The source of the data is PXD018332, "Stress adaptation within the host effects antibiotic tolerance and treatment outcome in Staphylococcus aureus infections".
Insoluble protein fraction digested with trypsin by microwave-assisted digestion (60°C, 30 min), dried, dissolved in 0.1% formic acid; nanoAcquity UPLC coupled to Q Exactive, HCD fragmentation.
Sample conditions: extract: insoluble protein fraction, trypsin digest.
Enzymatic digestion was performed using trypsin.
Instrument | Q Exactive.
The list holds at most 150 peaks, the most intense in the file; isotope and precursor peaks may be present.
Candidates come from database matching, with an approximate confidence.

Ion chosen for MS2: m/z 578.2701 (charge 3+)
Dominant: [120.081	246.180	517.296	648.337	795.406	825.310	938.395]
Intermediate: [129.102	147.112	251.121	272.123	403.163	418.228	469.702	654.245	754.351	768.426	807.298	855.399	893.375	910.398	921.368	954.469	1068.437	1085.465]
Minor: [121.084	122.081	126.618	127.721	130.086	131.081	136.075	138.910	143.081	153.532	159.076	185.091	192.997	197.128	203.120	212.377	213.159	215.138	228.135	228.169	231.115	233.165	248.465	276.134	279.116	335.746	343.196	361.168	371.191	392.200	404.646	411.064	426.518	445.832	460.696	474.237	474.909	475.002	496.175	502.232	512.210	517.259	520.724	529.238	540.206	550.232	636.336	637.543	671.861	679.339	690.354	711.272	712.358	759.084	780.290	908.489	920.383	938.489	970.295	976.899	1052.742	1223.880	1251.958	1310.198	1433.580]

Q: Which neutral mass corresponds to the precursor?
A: The expression (m/z − 1.00728) × 3 evaluates to 1731.788 Da.

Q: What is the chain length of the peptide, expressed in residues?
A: The peptide has 16 residues.

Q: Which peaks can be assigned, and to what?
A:
mz,ion
147.112,y1
246.180,y2
418.228,y4
517.296,y5
648.337,y6
795.406,y7
908.489,y8
159.076,b2
540.206,b5
654.245,b6
711.272,b7
825.310,b8
938.395,b9
469.702,b9^2
1085.465,b10
129.102,y1-H2O
130.086,y1-NH3
228.169,y2-H2O
343.196,y3-H2O
807.298,b8-H2O
404.646,b8-NH3^2
920.383,b9-H2O
921.368,b9-NH3
460.696,b9-H2O^2
1068.437,b10-NH3
131.081,a2
512.210,a5
910.398,a9
203.120,internal MV-CO
228.135,internal NL
231.115,internal MV
251.121,internal FM-CO
272.123,internal VGD
279.116,internal FM
371.191,internal VGDV
392.200,internal LFM
403.163,internal MVGD
496.175,internal DEHN
120.081,immonium F
121.084,immonium F 13C

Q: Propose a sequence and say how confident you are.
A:
1. TGDEHNGNLFMVGDVK 99%

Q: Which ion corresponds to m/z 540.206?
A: The peak at m/z 540.206 comes from b5, that is, the first 5 residues (TGDEH), charge 1+.

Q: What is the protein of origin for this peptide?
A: ATP-dependent helicase/nuclease subunit A (addA, Q99VC3), residues 419 to 434.

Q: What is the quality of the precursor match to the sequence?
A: Using the theoretical m/z of 578.2702, one obtains an error of -0.1 ppm.